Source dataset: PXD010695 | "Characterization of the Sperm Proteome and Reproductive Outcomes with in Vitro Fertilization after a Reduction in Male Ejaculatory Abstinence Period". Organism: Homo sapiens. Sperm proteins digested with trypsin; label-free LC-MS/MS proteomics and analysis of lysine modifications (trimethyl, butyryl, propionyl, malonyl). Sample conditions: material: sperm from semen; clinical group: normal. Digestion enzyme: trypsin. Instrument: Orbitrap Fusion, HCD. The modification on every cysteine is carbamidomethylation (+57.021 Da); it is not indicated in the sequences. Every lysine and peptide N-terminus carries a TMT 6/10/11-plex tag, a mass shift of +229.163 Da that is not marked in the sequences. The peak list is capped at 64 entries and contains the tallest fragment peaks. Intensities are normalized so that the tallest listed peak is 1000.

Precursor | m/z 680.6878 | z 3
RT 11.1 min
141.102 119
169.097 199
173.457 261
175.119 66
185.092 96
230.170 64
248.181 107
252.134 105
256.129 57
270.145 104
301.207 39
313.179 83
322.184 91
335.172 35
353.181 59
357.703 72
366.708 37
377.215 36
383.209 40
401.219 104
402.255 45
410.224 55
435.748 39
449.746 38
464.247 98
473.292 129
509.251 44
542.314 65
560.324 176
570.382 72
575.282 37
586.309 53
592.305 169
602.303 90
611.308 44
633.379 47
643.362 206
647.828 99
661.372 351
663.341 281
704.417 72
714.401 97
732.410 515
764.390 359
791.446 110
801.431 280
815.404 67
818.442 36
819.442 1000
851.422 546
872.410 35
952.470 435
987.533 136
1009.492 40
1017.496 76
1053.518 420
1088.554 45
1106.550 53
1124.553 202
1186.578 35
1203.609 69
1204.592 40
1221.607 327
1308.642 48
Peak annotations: 175.119 = y1 +R, 377.215 = y3 +TT, 464.247 = y4 +S, 592.305 = y5 +Q, 663.341 = y6 +A, 764.390 = y7 +T, 851.422 = y8 +S, 952.470 = y9 +T, 1053.518 = y10 +T, 1124.553 = y11 +A, 1221.607 = y12 +P, 611.308 = y12++, 1308.642 = y13 +S, 301.207 = b1 +A, 402.255 = b2 +T, 473.292 = b3 +A, 560.324 = b4 +S, 661.372 = b5 +T, 732.410 = b6 +A, 819.442 = b7 +S, 987.533 = b9 +PA, 575.282 = y5-NH3, 1106.550 = y11-H2O, 602.303 = y12-H2O++, 542.314 = b4-H2O, 643.362 = b5-H2O, 714.401 = b6-H2O, 801.431 = b7-H2O, 633.379 = a5, 704.417 = a6, 791.446 = a7, 141.102 = internal-PA-CO, 169.097 = internal-PA, 185.092 = internal-SP, 252.134 = internal-PAT-H2O, 256.129 = internal-ASP, 270.145 = internal-PAT, 230.170 = intact tag
ID: ATASTASPATTSTAQSTTR (99%)
PTMs: only the fixed ones
Formula: C79[13C]4H143N24[15N]O34
Monoisotopic mass: 2039.0334 Da
Precursor error: +4.0 ppm
Backbone bonds with an ion: 17 of 18
From protein: Mucin-6 (MUC6, Q6W4X9)
Position in protein: 1308-1326
Precursor neutral mass: 2039.042 Da
Residues the ladder does not order: none